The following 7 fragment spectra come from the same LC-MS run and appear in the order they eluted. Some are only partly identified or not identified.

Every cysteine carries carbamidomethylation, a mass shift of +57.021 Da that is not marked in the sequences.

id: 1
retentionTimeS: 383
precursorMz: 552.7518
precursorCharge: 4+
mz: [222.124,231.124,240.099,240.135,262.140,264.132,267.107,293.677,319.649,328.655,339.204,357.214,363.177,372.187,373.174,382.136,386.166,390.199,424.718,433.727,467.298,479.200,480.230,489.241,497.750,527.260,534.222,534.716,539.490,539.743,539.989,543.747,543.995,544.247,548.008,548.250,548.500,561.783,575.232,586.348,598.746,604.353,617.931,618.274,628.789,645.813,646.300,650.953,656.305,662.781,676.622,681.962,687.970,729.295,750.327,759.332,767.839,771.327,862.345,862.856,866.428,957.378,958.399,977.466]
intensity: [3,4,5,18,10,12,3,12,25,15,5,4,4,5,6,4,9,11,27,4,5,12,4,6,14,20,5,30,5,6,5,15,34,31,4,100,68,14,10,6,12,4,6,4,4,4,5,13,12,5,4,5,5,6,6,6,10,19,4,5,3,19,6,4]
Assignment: EKVKHEDQQQ(deam)GEDEHQDK (prob. 75%); else EKVKHEDQQ(deam)QGEDEHQDK (prob. 15%); else EKVKHEDQ(deam)QQGEDEHQDK (prob. 10%)
Explained peaks, taking the likeliest candidate: 240.135 is b2-H2O; 262.140 is y2; 264.132 is y4 2+; 267.107 is internal HE; 319.649 is y5-H2O 2+; 328.655 is y5 2+; 339.204 is b3-H2O; 357.214 is b3; 372.187 is y3-H2O; 373.174 is y3-NH3; 382.136 is internal HED; 386.166 is y6 2+; 390.199 is y3; 424.718 is b7-H2O 2+; 433.727 is b7 2+; 467.298 is b4-H2O; 479.200 is y8 2+; 489.241 is b8-NH3 2+; 497.750 is b8 2+; 527.260 is y4; 534.716 is y9-H2O 2+; 548.250 is precursor-H2O 4+; 548.500 is precursor-NH3 4+; 561.783 is b9 2+; 575.232 is y14 3+; 598.746 is y10-H2O 2+; 604.353 is b5-H2O; 617.931 is y15 3+; 645.813 is b11-H2O 2+; 646.300 is b11-NH3 2+; 650.953 is y16 3+; 656.305 is y5; 662.781 is y11-H2O 2+; 687.970 is b17 3+; 729.295 is y12 2+; 767.839 is b13-H2O 2+; 771.327 is y6; 862.345 is y14 2+; 866.428 is b7; 957.378 is y8; 977.466 is b8-NH3

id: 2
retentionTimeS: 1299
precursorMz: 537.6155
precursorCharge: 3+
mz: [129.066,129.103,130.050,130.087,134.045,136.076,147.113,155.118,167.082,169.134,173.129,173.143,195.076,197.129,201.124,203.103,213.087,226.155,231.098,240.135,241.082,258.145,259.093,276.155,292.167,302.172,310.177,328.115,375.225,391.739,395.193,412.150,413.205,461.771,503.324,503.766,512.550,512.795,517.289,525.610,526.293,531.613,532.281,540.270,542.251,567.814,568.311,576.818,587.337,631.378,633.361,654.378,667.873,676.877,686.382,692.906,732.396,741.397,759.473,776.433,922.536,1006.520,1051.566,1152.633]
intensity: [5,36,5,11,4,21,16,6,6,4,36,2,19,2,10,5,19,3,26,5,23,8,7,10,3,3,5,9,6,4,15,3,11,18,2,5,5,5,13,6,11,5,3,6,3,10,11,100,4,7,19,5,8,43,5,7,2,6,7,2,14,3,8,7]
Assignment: EESITEYKQKVEK (prob. 99%)
Chemical formula: C70H115N17O26; Precursor mass error: +2.9 ppm; Stretches of unproven order: none
Explained peaks: 129.103 is y1-H2O; 130.087 is y1-NH3; 136.076 is imm. Y; 147.113 is y1; 173.129 is internal SI-CO; 201.124 is internal SI; 231.098 is a2; 241.082 is b2-H2O; 258.145 is y2-H2O; 259.093 is b2; 276.155 is y2; 292.167 is internal YK; 302.172 is internal SIT; 328.115 is b3-H2O; 375.225 is y3; 461.771 is y7 2+; 503.324 is y4; 517.289 is y8-H2O 2+; 526.293 is y8 2+; 531.613 is precursor-H2O 3+; 542.251 is b5-H2O; 567.814 is y9-H2O 2+; 568.311 is y9-H2O 2+ isotope; 576.818 is y9 2+; 631.378 is y5; 633.361 is y10 2+; 667.873 is y11-H2O 2+; 676.877 is y11 2+; 732.396 is y12-H2O 2+; 741.397 is y12 2+; 759.473 is y6; 922.536 is y7; 1152.633 is y9

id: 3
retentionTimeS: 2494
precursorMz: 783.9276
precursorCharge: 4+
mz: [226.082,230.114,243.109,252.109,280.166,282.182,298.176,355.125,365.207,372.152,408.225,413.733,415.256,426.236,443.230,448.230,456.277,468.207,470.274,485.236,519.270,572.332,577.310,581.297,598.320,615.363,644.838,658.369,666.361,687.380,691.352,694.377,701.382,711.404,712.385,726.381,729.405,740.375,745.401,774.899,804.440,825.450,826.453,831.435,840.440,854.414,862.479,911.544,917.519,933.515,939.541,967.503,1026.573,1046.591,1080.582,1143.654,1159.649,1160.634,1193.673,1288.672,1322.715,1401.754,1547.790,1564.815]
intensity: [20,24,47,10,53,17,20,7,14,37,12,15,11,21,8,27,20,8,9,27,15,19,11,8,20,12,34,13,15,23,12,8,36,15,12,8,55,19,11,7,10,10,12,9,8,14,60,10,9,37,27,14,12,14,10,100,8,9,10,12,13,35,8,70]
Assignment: NQELLLNPTHQIYPVTQPLAPVHNPISV (prob. 99%)
Chemical formula: C143H226N38O41; Precursor mass error: +1.4 ppm; Stretches of unproven order: N1-Q2, P8-Q11, V15-Q17, P21-V22, H23-N24, P25-V28
Explained peaks: 226.082 is b2-NH3; 230.114 is internal TQ; 243.109 is b2; 252.109 is internal HN; 280.166 is internal PVT-H2O; 282.182 is internal PLA; 298.176 is internal PVT; 355.125 is b3-NH3; 372.152 is b3; 415.256 is y4; 426.236 is internal LNPT; 448.230 is internal PVHN; 468.207 is b4-NH3; 485.236 is b4; 572.332 is y11 2+; 577.310 is internal PTHQI; 581.297 is b5-NH3; 598.320 is b5; 615.363 is internal PLAPVH; 644.838 is b11 2+; 658.369 is internal PVHNPI; 666.361 is y6; 694.377 is b6-NH3; 701.382 is b12 2+; 711.404 is b6; 740.375 is internal PTHQIY; 825.450 is b7; 831.435 is b14 2+; 862.479 is y8; 933.515 is y9; 1046.591 is y10; 1143.654 is y11; 1288.672 is b11; 1401.754 is b12; 1547.790 is b13-NH3; 1564.815 is b13

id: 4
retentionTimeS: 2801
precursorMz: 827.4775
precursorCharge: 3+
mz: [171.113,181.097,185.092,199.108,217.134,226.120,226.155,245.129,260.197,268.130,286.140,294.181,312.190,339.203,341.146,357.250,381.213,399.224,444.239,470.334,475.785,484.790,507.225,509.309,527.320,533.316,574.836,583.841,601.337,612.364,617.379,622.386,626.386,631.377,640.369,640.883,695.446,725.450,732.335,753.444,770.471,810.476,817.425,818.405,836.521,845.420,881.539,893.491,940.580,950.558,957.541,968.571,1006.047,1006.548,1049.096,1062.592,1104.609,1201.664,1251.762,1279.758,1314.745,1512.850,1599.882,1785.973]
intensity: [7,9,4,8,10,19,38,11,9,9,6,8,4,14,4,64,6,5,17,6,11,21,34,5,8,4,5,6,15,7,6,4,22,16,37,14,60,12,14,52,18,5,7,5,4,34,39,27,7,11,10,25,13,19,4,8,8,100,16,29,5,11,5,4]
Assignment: GRVMPVLKSPTIPFFDPQIPKL (prob. 99%)
Chemical formula: C118H190N28O28S; Precursor mass error: +3.3 ppm; Stretches of unproven order: G1-M4, P5-L7, P17-Q18, K21-L22
Explained peaks: 171.113 is internal PT-CO; 181.097 is internal PT-H2O; 185.092 is internal SP; 199.108 is internal PT; 217.134 is internal PF-CO; 226.120 is internal PQ; 226.155 is internal PK; 245.129 is internal PF; 260.197 is y2; 268.130 is internal SPT-H2O; 286.140 is internal SPT; 294.181 is internal PTI-H2O; 312.190 is internal PTI; 339.203 is internal PQI; 341.146 is internal DPQ; 357.250 is y3; 399.224 is internal SPTI; 444.239 is b4; 470.334 is y4; 475.785 is b9-H2O 2+; 484.790 is b9 2+; 507.225 is internal PFFD; 533.316 is b10 2+; 574.836 is b11-H2O 2+; 583.841 is b11 2+; 601.337 is y10 2+; 631.377 is b12-H2O 2+; 695.446 is y6; 725.450 is a7; 732.335 is internal PFFDPQ; 753.444 is b7; 810.476 is y7; 881.539 is b8; 893.491 is b16 2+; 940.580 is a9; 950.558 is b9-H2O; 957.541 is y8; 968.571 is b9; 1006.047 is b18 2+; 1006.548 is b18 2+ isotope; 1062.592 is b19 2+; 1104.609 is y9; 1201.664 is y10; 1251.762 is a12; 1279.758 is b12; 1314.745 is y11; 1512.850 is y13; 1599.882 is y14; 1785.973 is b16

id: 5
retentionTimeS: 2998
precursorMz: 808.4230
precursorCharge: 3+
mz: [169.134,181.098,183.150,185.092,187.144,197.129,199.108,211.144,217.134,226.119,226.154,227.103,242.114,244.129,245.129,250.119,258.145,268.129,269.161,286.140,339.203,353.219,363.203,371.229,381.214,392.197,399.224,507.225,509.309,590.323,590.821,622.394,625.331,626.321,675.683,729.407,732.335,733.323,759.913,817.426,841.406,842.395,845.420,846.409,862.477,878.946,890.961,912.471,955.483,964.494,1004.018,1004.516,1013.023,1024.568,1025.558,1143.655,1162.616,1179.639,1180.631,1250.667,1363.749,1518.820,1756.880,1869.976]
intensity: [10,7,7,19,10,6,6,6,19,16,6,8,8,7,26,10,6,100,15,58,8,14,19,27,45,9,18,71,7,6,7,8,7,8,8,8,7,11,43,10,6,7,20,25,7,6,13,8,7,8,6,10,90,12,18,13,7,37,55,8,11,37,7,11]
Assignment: SPTIPFFDPQIPKLTDLEN(deam)LH (prob. 55%); else SPTIPFFDPQ(deam)IPKLTDLENLH (prob. 45%)
Explained peaks, taking the likeliest candidate: 181.098 is internal PT-H2O; 183.150 is internal IP-CO; 185.092 is b2; 199.108 is internal PT; 211.144 is internal IP; 217.134 is internal PF-CO; 226.119 is internal PQ; 226.154 is internal PK; 245.129 is internal PF; 258.145 is a3; 268.129 is b3-H2O; 269.161 is y2; 286.140 is b3; 339.203 is internal PQI; 371.229 is a4; 381.214 is b4-H2O; 392.197 is internal PFF; 399.224 is b4; 507.225 is internal PFFD; 590.821 is y10 2+; 625.331 is b6-H2O; 626.321 is y5; 732.335 is internal PFFDPQ; 759.913 is y13 2+; 817.426 is y14 2+; 842.395 is y7; 890.961 is y15 2+; 955.483 is y8; 964.494 is y16 2+; 1004.018 is y17-H2O 2+; 1004.516 is y17-NH3 2+; 1013.023 is y17 2+; 1162.616 is y10-H2O; 1180.631 is y10; 1518.820 is y13

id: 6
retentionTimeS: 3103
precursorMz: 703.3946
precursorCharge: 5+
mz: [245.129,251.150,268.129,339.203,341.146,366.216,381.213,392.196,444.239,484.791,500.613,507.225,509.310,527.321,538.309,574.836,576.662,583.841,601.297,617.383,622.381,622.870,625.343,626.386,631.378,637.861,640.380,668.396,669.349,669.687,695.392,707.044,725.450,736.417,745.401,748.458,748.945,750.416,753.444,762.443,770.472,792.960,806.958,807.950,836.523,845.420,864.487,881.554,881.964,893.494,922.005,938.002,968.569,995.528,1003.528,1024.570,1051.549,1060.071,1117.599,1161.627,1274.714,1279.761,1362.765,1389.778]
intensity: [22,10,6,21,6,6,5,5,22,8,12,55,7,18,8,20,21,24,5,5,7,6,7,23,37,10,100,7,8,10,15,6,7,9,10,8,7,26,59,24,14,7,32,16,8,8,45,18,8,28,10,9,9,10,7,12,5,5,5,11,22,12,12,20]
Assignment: GRVMPVLKSPTIPFFDPQIPKLTDLENLHLP (prob. 90%)
Chemical formula: C164H262N40O43S; Precursor mass error: +2.9 ppm; Stretches of unproven order: G1-M4, P5-L7, K8-S9, P10-T11, P13-F14, P17-I19, P20-L22, T23-L28, H29-P31
Explained peaks: 245.129 is internal PF; 251.150 is internal LH; 339.203 is internal PQI; 341.146 is internal DPQ; 366.216 is y3; 392.196 is internal PFF; 444.239 is b4; 484.791 is b9 2+; 507.225 is internal PFFD; 574.836 is b11-H2O 2+; 576.662 is y15 3+; 583.841 is b11 2+; 631.378 is b12-H2O 2+; 637.861 is y11-H2O 2+; 640.380 is b12 2+; 668.396 is internal PKLTDL; 695.392 is y12 2+; 725.450 is a7; 736.417 is b7-NH3; 745.401 is y19 3+; 753.444 is b7; 762.443 is b14 2+; 806.958 is y14-H2O 2+; 864.487 is y15 2+; 893.494 is b16 2+; 922.005 is y16 2+; 968.569 is b9; 1051.549 is y9; 1060.071 is y18-H2O 2+; 1117.599 is y19 2+; 1274.714 is y11-H2O; 1279.761 is b12; 1389.778 is y12

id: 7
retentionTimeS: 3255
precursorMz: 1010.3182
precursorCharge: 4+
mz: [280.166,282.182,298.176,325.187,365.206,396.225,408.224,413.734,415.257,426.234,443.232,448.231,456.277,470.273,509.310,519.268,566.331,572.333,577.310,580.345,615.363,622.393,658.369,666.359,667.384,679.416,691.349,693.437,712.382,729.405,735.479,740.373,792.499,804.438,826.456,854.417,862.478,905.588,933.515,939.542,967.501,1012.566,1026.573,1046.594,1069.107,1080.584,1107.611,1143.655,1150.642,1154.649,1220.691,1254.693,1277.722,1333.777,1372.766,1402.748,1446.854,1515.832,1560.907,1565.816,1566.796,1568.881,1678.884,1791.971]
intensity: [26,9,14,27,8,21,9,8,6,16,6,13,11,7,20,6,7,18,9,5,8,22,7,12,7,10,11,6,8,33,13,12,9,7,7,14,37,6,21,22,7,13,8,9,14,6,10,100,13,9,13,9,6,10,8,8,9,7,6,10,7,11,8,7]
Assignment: AVPVQALLLN(deam)QELLLNPTHQIYPVTQPLAPVHNPISV (prob. 45%); else AVPVQALLLNQ(deam)ELLLNPTHQIYPVTQPLAPVHNPISV (prob. 35%); else AVPVQALLLNQELLLN(deam)PTHQIYPVTQPLAPVHNPISV (prob. 10%)
Explained peaks, taking the likeliest candidate: 280.166 is internal PVT-H2O; 282.182 is internal PLA; 298.176 is internal PVT; 325.187 is internal PVQ; 396.225 is internal PVQA; 415.257 is y4; 426.234 is internal LNPT; 448.231 is internal PVHN; 509.310 is internal PVQAL; 566.331 is b6; 572.333 is y11 2+; 577.310 is internal PTHQI; 615.363 is internal PLAPVH; 622.393 is internal PVQALL; 658.369 is internal PVHNPI; 666.359 is y6; 679.416 is b7; 740.373 is internal PTHQIY; 792.499 is b8; 862.478 is y8; 905.588 is b9; 933.515 is y9; 1046.594 is y10; 1143.655 is y11; 1254.693 is y12-NH3; 1277.722 is b12; 1372.766 is y13; 1568.881 is y15

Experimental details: Taxonomy: Homo sapiens. Sample details: material: breast milk. Precursor fragmentation: HCD.